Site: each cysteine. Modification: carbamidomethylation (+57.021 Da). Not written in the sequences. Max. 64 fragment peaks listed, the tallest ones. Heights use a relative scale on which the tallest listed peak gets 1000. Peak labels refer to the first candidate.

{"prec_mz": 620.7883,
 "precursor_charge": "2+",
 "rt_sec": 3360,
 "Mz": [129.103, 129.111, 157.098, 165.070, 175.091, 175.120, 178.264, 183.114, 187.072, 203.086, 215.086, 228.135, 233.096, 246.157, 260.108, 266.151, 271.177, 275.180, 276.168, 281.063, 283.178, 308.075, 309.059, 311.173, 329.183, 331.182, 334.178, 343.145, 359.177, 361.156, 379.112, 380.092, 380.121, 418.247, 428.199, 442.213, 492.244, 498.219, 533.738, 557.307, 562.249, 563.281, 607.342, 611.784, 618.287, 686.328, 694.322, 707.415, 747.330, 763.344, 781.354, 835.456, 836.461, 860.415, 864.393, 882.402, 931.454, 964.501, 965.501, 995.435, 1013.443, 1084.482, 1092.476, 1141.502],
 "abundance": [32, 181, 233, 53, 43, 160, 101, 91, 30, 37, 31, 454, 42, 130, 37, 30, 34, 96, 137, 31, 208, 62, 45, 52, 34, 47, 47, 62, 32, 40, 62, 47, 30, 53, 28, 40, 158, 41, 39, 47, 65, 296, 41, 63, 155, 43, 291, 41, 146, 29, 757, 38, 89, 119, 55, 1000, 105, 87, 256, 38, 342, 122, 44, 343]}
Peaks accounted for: 882.40 is y8+ | 781.35 is y7+ | 228.14 is b3+ | 1141.50 is y11+ | 1013.44 is y9+ | 563.28 is y5+ | 694.32 is y6+ | 157.10 is b2+ | 175.12 is y1+ | 492.24 is y4+ | 276.17 is y2+ | 1084.48 is y10+ | 562.25 is y11-H2O++ | 611.78 is prec-H2O++ | 864.39 is y8-H2O+ | 331.18 is a4+ | 175.09 is int. AM-CO | 233.10 is int. MT | 498.22 is y9-H2O++ | 442.21 is b5-H2O+ | 361.16 is int. GAMT | 533.74 is y10-H2O++ | 995.44 is y9-H2O+ | 260.11 is int. GAM | 203.09 is int. AM | 129.10 is a2+ | 359.18 is b4+ | 215.09 is int. MT-H2O | 763.34 is y7-H2O+
Best match: VGAMTSMASETR (99%)
PTMs: none | Molecular formula: C48H85N15O19S2 | Theoretical neutral mass: 1239.5588 Da | Precursor error: +2.6 ppm | Intensity explained: 65% | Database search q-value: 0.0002 | From protein: Probable oxidoreductase protein (RHE_CH02455, Q2K7F4) | Residues: 196-207 | Precursor neutral mass: 1239.562 Da | Residues the ladder does not order: S9-E10

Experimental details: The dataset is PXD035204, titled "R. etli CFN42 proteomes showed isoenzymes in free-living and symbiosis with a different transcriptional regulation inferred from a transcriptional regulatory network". The sample derives from Rhizobium etli CFN 42. Conditions of this sample: strain: CFN42; material: bacteroids from root nodules; setting: symbiosis with Phaseolus vulgaris; time: 18 days post-inoculation. Cleaved with trypsin. Fragmentation was carried out by HCD, with LTQ as the instrument.